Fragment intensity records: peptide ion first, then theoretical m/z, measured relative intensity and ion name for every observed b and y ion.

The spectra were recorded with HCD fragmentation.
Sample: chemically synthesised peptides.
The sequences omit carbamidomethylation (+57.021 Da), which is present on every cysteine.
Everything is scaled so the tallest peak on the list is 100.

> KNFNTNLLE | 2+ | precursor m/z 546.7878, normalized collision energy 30
{148.060, 60%} y(1)
{261.145, 30%} y(2)
{360.177, 7%} b(6)^2+
{374.229, 1%} y(3)
{390.214, 2%} b(3)
{416.719, 9%} b(7)^2+
{504.257, 2%} b(4)
{605.304, 5%} b(5)
{719.347, 48%} b(6)
{832.431, 100%} b(7)
{945.515, 20%} b(8)

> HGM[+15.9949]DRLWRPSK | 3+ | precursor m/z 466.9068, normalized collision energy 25
{147.113, 5%} y(1)
{195.088, 6%} b(2)
{307.129, 7%} b(5)^2+
{331.198, 3%} y(3)
{363.671, 1%} b(6)^2+
{457.150, 9%} b(4)
{471.785, 30%} y(7)^2+
{529.299, 4%} y(8)^2+
{534.761, 6%} b(8)^2+
{583.288, 1%} b(9)^2+
{602.816, 8%} y(9)^2+
{631.327, 100%} y(10)^2+
{786.462, 4%} y(6)

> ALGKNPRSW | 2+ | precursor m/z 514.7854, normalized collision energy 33
{185.128, 20%} b(2)
{205.097, 5%} y(1)
{242.150, 4%} b(3)
{292.129, 3%} y(2)
{369.224, 3%} b(7)^2+
{370.245, 4%} b(4)
{394.214, 15%} y(6)^2+
{412.741, 2%} b(8)^2+
{422.725, 46%} y(7)^2+
{448.230, 3%} y(3)
{479.267, 31%} y(8)^2+
{484.288, 11%} b(5)
{545.283, 67%} y(4)
{659.326, 90%} y(5)
{787.421, 11%} y(6)
{844.442, 100%} y(7)
{957.526, 3%} y(8)